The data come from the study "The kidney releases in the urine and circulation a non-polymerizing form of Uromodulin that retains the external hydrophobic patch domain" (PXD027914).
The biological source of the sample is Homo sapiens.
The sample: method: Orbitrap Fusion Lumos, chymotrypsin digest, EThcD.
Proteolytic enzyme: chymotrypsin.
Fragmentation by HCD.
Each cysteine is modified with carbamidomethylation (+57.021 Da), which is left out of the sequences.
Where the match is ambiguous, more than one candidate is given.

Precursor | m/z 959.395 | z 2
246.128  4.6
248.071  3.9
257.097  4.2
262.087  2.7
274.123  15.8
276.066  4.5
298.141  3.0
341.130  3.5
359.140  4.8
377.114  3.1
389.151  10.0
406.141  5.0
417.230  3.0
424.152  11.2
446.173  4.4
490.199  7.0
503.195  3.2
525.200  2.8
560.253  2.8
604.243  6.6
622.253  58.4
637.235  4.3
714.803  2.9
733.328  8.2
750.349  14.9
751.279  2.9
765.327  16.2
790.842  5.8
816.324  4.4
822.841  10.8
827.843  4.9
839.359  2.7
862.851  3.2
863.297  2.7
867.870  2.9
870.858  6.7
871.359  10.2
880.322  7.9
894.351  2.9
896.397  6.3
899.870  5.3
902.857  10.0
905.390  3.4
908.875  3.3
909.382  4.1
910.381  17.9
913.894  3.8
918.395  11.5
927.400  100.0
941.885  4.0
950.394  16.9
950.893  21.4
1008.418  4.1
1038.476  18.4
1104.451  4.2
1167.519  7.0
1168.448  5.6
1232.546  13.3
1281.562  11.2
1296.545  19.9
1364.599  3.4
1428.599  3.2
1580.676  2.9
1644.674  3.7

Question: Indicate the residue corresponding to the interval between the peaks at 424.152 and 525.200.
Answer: Measured gap 101.048 versus residue mass 101.048: a match to threonine (T).

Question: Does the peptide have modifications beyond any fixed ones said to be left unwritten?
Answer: Yes, list oxidation on M5.

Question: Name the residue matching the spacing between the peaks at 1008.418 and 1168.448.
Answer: The difference is 160.030, which corresponds to cysteine (C) with carbamidomethylation, residue mass 160.031.

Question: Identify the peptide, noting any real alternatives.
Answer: LCDTM(+15.99)NEKCKPTCSGT [very high, 99%]

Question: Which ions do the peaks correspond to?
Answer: {"a2+": 246.13, "int(CS)": 248.07, "int(M(+15.99)N)": 262.09, "b2+": 274.12, "int(CD)": 276.07, "int(PTC-H2O)": 341.13, "int(PTC)": 359.14, "int(CDT)": 377.11, "b3+": 389.15, "y4-H2O+": 406.14, "int(KCK)": 417.23, "y4+": 424.15, "int(PTCS)": 446.17, "b4+": 490.20, "int(PTCSG)": 503.20, "y5+": 525.20, "y6-H2O+": 604.24, "y6+": 622.25, "b5+": 637.24, "y12++": 714.80, "y7-NH3+": 733.33, "y7+": 750.35, "b6+": 751.28, "y13++": 765.33, "y14-CH4SO++": 790.84, "b7-CH4SO+": 816.32, "y14++": 822.84, "b13++": 827.84, "b14-NH3++": 862.85, "b7-NH3+": 863.30, "y15-CH4SO++": 870.86, "b14++": 871.36, "b7+": 880.32, "y15-NH3++": 894.35, "b15++": 899.87, "y15++": 902.86, "y8+": 910.38, "precursor-CH4SO++": 927.40, "precursor-H2O++": 950.39, "precursor-NH3++": 950.89, "b8+": 1008.42, "y9+": 1038.48, "b9-CH4SO+": 1104.45, "y10+": 1167.52, "b9+": 1168.45, "b10-CH4SO+": 1232.55, "y11+": 1281.56, "b10+": 1296.55, "y12-CH4SO+": 1364.60, "y12+": 1428.60, "y14-CH4SO+": 1580.68, "y14+": 1644.67}

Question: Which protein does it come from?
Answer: Uromodulin (UMOD, P07911), residues 570 to 585.